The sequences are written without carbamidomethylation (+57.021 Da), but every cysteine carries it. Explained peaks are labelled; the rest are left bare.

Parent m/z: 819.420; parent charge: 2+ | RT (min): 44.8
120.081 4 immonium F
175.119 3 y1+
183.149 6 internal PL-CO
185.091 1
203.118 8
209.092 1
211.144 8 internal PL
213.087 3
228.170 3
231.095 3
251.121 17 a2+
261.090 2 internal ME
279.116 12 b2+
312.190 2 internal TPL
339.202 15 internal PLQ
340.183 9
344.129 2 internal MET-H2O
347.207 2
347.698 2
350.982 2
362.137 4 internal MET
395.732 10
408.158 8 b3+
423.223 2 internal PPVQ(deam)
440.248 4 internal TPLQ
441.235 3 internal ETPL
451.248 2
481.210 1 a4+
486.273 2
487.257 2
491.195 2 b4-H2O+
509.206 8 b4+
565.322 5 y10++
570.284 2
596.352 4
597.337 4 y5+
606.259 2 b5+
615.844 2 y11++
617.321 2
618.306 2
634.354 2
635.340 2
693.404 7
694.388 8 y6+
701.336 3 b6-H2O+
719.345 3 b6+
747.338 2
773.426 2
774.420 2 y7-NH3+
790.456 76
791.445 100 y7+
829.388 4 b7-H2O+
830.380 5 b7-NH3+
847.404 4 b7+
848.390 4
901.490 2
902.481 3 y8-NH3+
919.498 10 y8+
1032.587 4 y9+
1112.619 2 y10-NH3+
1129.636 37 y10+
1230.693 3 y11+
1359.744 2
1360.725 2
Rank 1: FMETPLQPPPPVQ(deam)R 0.60 or FMETPLQ(deam)PPPPVQR 0.35
The site of the modification is ambiguous.
Protein's organism: Homo sapiens; Neutral mass: 1636.825 Da

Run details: The origin of the sample is Homo sapiens. Fragmentation by HCD.